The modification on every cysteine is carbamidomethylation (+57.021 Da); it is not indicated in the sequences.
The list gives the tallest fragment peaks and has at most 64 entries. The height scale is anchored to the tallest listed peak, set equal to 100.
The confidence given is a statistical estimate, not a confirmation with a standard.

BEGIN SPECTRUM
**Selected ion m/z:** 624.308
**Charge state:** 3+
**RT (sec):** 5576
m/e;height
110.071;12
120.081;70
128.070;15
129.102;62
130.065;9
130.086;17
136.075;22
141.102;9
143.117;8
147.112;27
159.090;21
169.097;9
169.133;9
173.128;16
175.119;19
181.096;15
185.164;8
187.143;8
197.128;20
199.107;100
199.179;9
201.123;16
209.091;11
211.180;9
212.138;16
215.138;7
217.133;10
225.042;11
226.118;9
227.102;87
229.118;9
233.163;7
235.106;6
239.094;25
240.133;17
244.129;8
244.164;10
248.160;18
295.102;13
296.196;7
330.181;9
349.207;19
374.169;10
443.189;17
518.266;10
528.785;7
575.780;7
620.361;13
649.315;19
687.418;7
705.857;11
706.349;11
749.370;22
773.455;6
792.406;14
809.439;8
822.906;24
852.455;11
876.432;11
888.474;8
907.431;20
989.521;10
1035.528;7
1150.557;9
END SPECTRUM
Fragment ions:
147.112  y1 +K
248.160  y2 +T
349.207  y3 +T
620.361  y6 +GTI
792.406  y8 +GD
907.431  y9 +D
1035.528  y10 +K
518.266  y10++
1150.557  y11 +D
575.780  y11++
649.315  y12++ +F
705.857  y13++ +L
749.370  y14++ +S
822.906  y15++ +F
227.102  b2 +(+26)-EA
374.169  b3 +F
129.102  y1-H2O
130.086  y1-NH3
209.091  b2-H2O
443.189  b4-H2O
128.070  a1
199.107  a2
173.128  int(SL-CO)
187.143  int(TI-CO)
197.128  int(TI-H2O)
201.123  int(SL)
215.138  int(TI)
235.106  int(FS)
244.129  int(DK)
120.081  Imm-F
Leading candidate: (+26)-EAFSLFDKDGDGTITTK - 0.85
Calculated mass: 1869.8996 Da | Share of listed intensity explained: 64% | Cleavages seen: 12 of 16 | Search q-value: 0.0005 | Order not shown by the fragments: E1-A2, G10-D11, G12-I14

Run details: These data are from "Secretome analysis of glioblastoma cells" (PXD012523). The sample was taken from Homo sapiens. Conditions of this sample: strain: LN308 glioblastoma cell line; material: conditioned medium (secretome); medium: serum-free DMEM; extract: ethanol-precipitated proteins, tryptic digest. The proteins underwent trypsin digestion. Fragmentation was carried out by HCD, with Q Exactive as the instrument.